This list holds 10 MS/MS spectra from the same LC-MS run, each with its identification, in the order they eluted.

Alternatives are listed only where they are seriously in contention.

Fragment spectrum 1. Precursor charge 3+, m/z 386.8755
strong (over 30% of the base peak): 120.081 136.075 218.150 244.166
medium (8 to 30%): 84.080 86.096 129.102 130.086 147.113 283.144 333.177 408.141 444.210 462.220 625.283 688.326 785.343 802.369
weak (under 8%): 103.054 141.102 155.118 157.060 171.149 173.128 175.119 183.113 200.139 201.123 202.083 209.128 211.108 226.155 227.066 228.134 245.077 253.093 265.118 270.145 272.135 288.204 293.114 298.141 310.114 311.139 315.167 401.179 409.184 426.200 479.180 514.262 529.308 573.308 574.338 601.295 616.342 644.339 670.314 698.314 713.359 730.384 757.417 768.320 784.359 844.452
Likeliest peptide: LNSSLERDPK, probability 0.99
Elemental formula: C48H83N15O18
Theoretical neutral mass: 1157.6041 Da
Precursor error: +0.5 ppm
Peak identities:
* 147.113 = y(1)+
* 244.166 = y(2)+
* 644.339 = y(5)+
* 757.417 = y(6)+
* 844.452 = y(7)+
* 228.134 = b(2)+
* 315.167 = b(3)+
* 129.102 = y(1)-H2O+
* 130.086 = y(1)-NH3+
* 226.155 = y(2)-H2O+
* 514.262 = y(9)-H2O++
* 211.108 = b(2)-NH3+
* 298.141 = b(3)-NH3+
* 200.139 = a(2)+
* 84.080 = Imm-K-NH3
* 86.096 = Imm-L/I

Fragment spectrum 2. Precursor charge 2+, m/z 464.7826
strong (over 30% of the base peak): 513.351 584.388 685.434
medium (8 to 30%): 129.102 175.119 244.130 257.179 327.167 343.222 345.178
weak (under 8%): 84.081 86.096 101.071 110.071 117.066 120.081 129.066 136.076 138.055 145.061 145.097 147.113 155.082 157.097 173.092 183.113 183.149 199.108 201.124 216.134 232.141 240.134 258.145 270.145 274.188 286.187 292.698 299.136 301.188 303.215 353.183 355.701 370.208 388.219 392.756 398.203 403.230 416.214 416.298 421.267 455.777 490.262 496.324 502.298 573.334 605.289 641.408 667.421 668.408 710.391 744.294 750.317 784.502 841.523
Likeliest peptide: SGVTAPIKR, probability 0.99
Elemental formula: C40H73N13O12
Theoretical neutral mass: 927.5502 Da
Precursor error: +0.5 ppm
Peak identities:
* 175.119 = y(1)+
* 303.215 = y(2)+
* 416.298 = y(3)+
* 513.351 = y(4)+
* 257.179 = y(4)++
* 584.388 = y(5)+
* 292.698 = y(5)++
* 685.434 = y(6)+
* 343.222 = y(6)++
* 784.502 = y(7)+
* 392.756 = y(7)++
* 841.523 = y(8)+
* 421.267 = y(8)++
* 145.061 = b(2)+
* 244.130 = b(3)+
* 345.178 = b(4)+
* 416.214 = b(5)+
* 286.187 = y(2)-NH3+
* 496.324 = y(4)-NH3+
* 667.421 = y(6)-H2O+
* 668.408 = y(6)-NH3+
* 327.167 = b(4)-H2O+
* 398.203 = b(5)-H2O+
* 117.066 = a(2)+
* 216.134 = a(3)+
* 388.219 = a(5)+
* 455.777 = parent-H2O++
* 129.102 = int GV-CO
* 145.097 = int TA-CO
* 155.082 = int TA-H2O
* 157.097 = int GV
* 173.092 = int TA
* 183.113 = int VT-H2O
* 201.124 = int VT
* 240.134 = int GVT-H2O
* 258.145 = int GVT
* 270.145 = int TAP
* 84.081 = Imm-K-NH3
* 86.096 = Imm-L/I

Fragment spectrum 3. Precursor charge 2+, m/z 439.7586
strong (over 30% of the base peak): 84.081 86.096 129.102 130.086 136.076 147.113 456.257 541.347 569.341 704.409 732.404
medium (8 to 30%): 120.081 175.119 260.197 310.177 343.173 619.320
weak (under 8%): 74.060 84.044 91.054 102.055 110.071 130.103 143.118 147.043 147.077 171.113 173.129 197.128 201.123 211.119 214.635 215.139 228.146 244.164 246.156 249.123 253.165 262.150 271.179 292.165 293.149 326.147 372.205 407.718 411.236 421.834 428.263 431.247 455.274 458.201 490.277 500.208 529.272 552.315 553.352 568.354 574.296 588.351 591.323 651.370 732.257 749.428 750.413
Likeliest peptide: ARDLLYK, probability 0.99
Elemental formula: C40H67N11O11
Theoretical neutral mass: 877.5022 Da
Precursor error: +0.6 ppm
Peak identities:
* 147.113 = y(1)+
* 310.177 = y(2)+
* 651.370 = y(5)+
* 228.146 = b(2)+
* 343.173 = b(3)+
* 456.257 = b(4)+
* 569.341 = b(5)+
* 732.404 = b(6)+
* 129.102 = y(1)-H2O+
* 130.086 = y(1)-NH3+
* 292.165 = y(2)-H2O+
* 293.149 = y(2)-NH3+
* 211.119 = b(2)-NH3+
* 326.147 = b(3)-NH3+
* 552.315 = b(5)-NH3+
* 428.263 = a(4)+
* 541.347 = a(5)+
* 704.409 = a(6)+
* 431.247 = parent-NH3++
* 84.081 = Imm-K-NH3
* 86.096 = Imm-L/I
* 136.076 = Imm-Y
* 130.103 = y(1)-H2O+ 13C

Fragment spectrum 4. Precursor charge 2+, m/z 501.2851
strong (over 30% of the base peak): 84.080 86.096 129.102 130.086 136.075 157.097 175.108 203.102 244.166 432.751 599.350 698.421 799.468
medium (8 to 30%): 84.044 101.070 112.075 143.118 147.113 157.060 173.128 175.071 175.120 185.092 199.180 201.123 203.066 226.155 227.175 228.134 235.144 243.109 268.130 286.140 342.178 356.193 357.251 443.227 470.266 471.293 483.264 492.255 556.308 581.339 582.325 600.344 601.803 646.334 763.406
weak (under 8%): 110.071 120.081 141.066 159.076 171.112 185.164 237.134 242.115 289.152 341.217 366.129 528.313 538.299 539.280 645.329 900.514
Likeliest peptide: TTTVQNLPK, probability 0.99
Elemental formula: C43H76N12O15
Theoretical neutral mass: 1000.5553 Da
Precursor error: +0.3 ppm
Peak identities:
* 147.113 = y(1)+
* 244.166 = y(2)+
* 357.251 = y(3)+
* 471.293 = y(4)+
* 599.350 = y(5)+
* 698.421 = y(6)+
* 799.468 = y(7)+
* 900.514 = y(8)+
* 203.102 = b(2)+
* 129.102 = y(1)-H2O+
* 130.086 = y(1)-NH3+
* 226.155 = y(2)-H2O+
* 582.325 = y(5)-NH3+
* 185.092 = b(2)-H2O+
* 286.140 = b(3)-H2O+
* 175.108 = a(2)+
* 173.128 = int TV-CO
* 201.123 = int TV
* 228.134 = int VQ
* 243.109 = int QN
* 342.178 = int VQN
* 356.193 = int QNL
* 443.227 = int TVQN
* 84.044 = Imm-Q-NH3
* 84.080 = Imm-K-NH3
* 86.096 = Imm-L/I
* 101.070 = Imm-Q

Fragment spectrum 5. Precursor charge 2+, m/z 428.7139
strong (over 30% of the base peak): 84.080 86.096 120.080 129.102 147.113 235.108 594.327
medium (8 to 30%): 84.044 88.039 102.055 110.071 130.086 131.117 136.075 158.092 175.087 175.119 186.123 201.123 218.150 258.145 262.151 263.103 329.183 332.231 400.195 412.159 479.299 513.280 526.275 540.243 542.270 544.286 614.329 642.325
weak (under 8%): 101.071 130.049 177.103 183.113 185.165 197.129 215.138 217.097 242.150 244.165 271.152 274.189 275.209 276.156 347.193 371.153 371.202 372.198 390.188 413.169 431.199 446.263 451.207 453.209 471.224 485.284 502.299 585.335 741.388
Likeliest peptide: DFDFGKK, probability 0.99
Elemental formula: C40H57N9O12
Theoretical neutral mass: 855.4127 Da
Precursor error: +0.7 ppm
Peak identities:
* 147.113 = y(1)+
* 275.209 = y(2)+
* 332.231 = y(3)+
* 479.299 = y(4)+
* 594.327 = y(5)+
* 741.388 = y(6)+
* 371.202 = y(6)++
* 263.103 = b(2)+
* 129.102 = y(1)-H2O+
* 130.086 = y(1)-NH3+
* 88.039 = a(1)+
* 235.108 = a(2)+
* 84.080 = Imm-K-NH3
* 120.080 = Imm-F

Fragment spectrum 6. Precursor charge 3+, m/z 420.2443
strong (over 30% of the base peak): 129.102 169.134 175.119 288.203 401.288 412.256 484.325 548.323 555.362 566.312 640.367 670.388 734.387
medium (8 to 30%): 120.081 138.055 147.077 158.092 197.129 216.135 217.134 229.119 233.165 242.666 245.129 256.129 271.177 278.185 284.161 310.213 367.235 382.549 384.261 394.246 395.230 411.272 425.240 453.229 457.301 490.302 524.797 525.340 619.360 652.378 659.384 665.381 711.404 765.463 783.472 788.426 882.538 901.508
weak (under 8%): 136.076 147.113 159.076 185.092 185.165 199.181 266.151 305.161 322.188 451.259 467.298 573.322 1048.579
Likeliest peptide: KSPVLDAM[Oxidation]LLR, probability 0.99
Elemental formula: C55H99N15O16S
Theoretical neutral mass: 1257.7115 Da
Precursor error: -0.3 ppm
Peak identities:
* 175.119 = y(1)+
* 288.203 = y(2)+
* 401.288 = y(3)+
* 548.323 = y(4)+
* 619.360 = y(5)+
* 734.387 = y(6)+
* 216.135 = b(2)+
* 412.256 = b(4)+
* 525.340 = b(5)+
* 640.367 = b(6)+
* 711.404 = b(7)+
* 158.092 = y(1)-NH3+
* 271.177 = y(2)-NH3+
* 384.261 = y(3)-NH3+
* 484.325 = y(4)-CH4SO+
* 266.151 = y(4)-NH3++
* 555.362 = y(5)-CH4SO+
* 670.388 = y(6)-CH4SO+
* 783.472 = y(7)-CH4SO+
* 882.538 = y(8)-CH4SO+
* 394.246 = b(4)-H2O+
* 395.230 = b(4)-NH3+
* 284.161 = int SPV
* 310.213 = int PVL
* 425.240 = int PVLD
Probable second peptide in the scan: IPFLEEQVRK (3+), giving y(1)+ 147.113, y(5)+ 659.384, y(6)+ 788.426, y(7)+ 901.508, y(8)+ 1048.579

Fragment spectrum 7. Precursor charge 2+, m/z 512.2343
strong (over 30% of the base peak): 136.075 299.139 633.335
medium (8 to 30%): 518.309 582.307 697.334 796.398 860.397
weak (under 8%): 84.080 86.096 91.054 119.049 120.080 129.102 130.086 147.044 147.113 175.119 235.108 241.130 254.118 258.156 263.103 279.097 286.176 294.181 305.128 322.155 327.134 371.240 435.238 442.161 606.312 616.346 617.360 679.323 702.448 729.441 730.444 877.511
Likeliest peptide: YYDFIM[Oxidation]R, probability 0.99
Elemental formula: C48H66N10O13S
Theoretical neutral mass: 1022.4532 Da
Precursor error: +0.9 ppm
Peak identities:
* 175.119 = y(1)+
* 322.155 = y(2)+
* 435.238 = y(3)+
* 582.307 = y(4)+
* 697.334 = y(5)+
* 860.397 = y(6)+
* 327.134 = b(2)+
* 442.161 = b(3)+
* 258.156 = y(2)-CH4SO+
* 305.128 = y(2)-NH3+
* 371.240 = y(3)-CH4SO+
* 518.309 = y(4)-CH4SO+
* 633.335 = y(5)-CH4SO+
* 679.323 = y(5)-H2O+
* 796.398 = y(6)-CH4SO+
* 299.139 = a(2)+
* 235.108 = int DF-CO
* 263.103 = int DF
* 279.097 = int YD
* 86.096 = Imm-L/I
* 120.080 = Imm-F
* 136.075 = Imm-Y

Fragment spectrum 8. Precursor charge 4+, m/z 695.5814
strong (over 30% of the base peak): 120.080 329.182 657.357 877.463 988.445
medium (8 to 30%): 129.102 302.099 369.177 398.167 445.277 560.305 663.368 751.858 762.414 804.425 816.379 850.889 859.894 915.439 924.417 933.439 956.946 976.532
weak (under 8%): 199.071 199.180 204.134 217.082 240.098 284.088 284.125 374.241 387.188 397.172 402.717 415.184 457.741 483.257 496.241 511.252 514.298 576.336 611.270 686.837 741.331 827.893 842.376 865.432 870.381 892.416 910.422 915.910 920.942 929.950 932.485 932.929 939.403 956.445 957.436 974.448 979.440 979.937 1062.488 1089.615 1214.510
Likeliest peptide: KQLM[Oxidation]SSAPWRGEDESEQFPDANLK, probability 0.90
Elemental formula: C119H183N33O42S
Theoretical neutral mass: 2778.2919 Da
Precursor error: +1.6 ppm
Peak identities:
* 374.241 = y(3)+
* 445.277 = y(4)+
* 560.305 = y(5)+
* 657.357 = y(6)+
* 329.182 = y(6)++
* 804.425 = y(7)+
* 402.717 = y(7)++
* 932.485 = y(8)+
* 751.858 = b(13)++
* 816.379 = b(14)++
* 859.894 = b(15)++
* 924.417 = b(16)++
* 988.445 = b(17)++
* 129.102 = y(1)-H2O+
* 457.741 = y(8)-H2O++
* 120.080 = b(2)-H2O++
* 850.889 = b(15)-H2O++
* 915.910 = b(16)-NH3++
* 979.440 = b(17)-H2O++
* 979.937 = b(17)-NH3++
* 199.071 = int ES-H2O
* 217.082 = int ES
* 284.125 = int PDA
* 398.167 = int PDAN
* 511.252 = int PDANL
* 741.331 = int PWRGED
Probable second peptide in the scan: EGDLVDVSGTTIGK (2+), giving y(2)+ 204.134, b(3)+ 302.099, b(4)+ 415.184, y(6)+ 576.336, y(7)+ 663.368, y(9)+ 877.463, y(10)+ 976.532, y(11)+ 1089.615

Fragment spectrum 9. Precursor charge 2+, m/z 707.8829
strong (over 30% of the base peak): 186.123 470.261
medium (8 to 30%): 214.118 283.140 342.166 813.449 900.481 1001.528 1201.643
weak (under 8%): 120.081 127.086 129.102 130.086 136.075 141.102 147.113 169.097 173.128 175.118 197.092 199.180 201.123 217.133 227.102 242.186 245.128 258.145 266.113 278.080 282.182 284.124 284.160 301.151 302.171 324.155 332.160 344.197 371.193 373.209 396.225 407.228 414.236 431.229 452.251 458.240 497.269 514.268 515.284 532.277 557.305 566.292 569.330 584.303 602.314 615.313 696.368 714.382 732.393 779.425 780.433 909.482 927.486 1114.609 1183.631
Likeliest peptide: NVSLTSPFVPPEK, probability 0.99
Elemental formula: C65H103N15O20
Theoretical neutral mass: 1413.7504 Da
Precursor error: +0.6 ppm
Peak identities:
* 147.113 = y(1)+
* 373.209 = y(3)+
* 470.261 = y(4)+
* 569.330 = y(5)+
* 813.449 = y(7)+
* 407.228 = y(7)++
* 900.481 = y(8)+
* 1001.528 = y(9)+
* 1114.609 = y(10)+
* 1201.643 = y(11)+
* 214.118 = b(2)+
* 301.151 = b(3)+
* 414.236 = b(4)+
* 515.284 = b(5)+
* 602.314 = b(6)+
* 129.102 = y(1)-H2O+
* 130.086 = y(1)-NH3+
* 258.145 = y(2)-H2O+
* 452.251 = y(4)-H2O+
* 1183.631 = y(11)-H2O+
* 197.092 = b(2)-NH3+
* 283.140 = b(3)-H2O+
* 284.124 = b(3)-NH3+
* 396.225 = b(4)-H2O+
* 497.269 = b(5)-H2O+
* 584.303 = b(6)-H2O+
* 927.486 = b(9)-H2O+
* 186.123 = a(2)+
* 173.128 = int SL-CO
* 201.123 = int SL
* 217.133 = int PF-CO
* 227.102 = int PE
* 245.128 = int PF
* 284.160 = int SLT-H2O
* 302.171 = int SLT
* 324.155 = int PPE
* 332.160 = int SPF
* 344.197 = int PFV
* 431.229 = int SPFV
* 120.081 = Imm-F

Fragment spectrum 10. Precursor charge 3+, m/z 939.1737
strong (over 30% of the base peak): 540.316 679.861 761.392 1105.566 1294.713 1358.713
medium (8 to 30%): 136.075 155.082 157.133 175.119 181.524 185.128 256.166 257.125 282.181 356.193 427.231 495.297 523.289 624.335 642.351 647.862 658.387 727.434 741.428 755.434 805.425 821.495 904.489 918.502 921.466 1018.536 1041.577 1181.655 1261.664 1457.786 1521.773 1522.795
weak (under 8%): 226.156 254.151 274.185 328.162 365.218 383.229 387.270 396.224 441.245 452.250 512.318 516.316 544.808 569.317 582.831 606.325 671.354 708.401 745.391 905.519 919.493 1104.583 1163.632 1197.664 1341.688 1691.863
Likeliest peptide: ALAANVPAITTTGIYPGVSNVM[Oxidation]AAELVR, probability 0.99
Elemental formula: C124H207N33O39S
Theoretical neutral mass: 2814.4950 Da
Precursor error: +1.5 ppm
Peak identities:
* 175.119 = y(1)+
* 274.185 = y(2)+
* 387.270 = y(3)+
* 516.316 = y(4)+
* 658.387 = y(6)+
* 805.425 = y(7)+
* 904.489 = y(8)+
* 1018.536 = y(9)+
* 1105.566 = y(10)+
* 1261.664 = y(12)+
* 1358.713 = y(13)+
* 679.861 = y(13)++
* 1521.773 = y(14)+
* 761.392 = y(14)++
* 1691.863 = y(16)+
* 185.128 = b(2)+
* 256.166 = b(3)+
* 441.245 = b(5)+
* 540.316 = b(6)+
* 708.401 = b(8)+
* 821.495 = b(9)+
* 1181.655 = b(13)+
* 1294.713 = b(14)+
* 1457.786 = b(15)+
* 741.428 = y(7)-CH4SO+
* 1197.664 = y(12)-CH4SO+
* 1341.688 = y(13)-NH3+
* 647.862 = y(13)-CH4SO++
* 671.354 = y(13)-NH3++
* 523.289 = b(6)-NH3+
* 905.519 = b(10)-NH3+
* 1163.632 = b(13)-H2O+
* 157.133 = a(2)+
* 512.318 = a(6)+
* 155.082 = int PG
* 254.151 = int PGV
* 257.125 = int AAN
* 282.181 = int PAI
* 356.193 = int AANV
* 383.229 = int PAIT
* 136.075 = Imm-Y

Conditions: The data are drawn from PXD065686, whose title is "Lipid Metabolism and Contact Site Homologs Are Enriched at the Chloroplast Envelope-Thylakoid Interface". Biological source: Lathyrus oleraceus. Sample conditions: material: chloroplast membrane fraction; extract: sucrose gradient membrane fraction, in-gel tryptic digest. Protease: trypsin. These spectra were measured on Orbitrap Eclipse.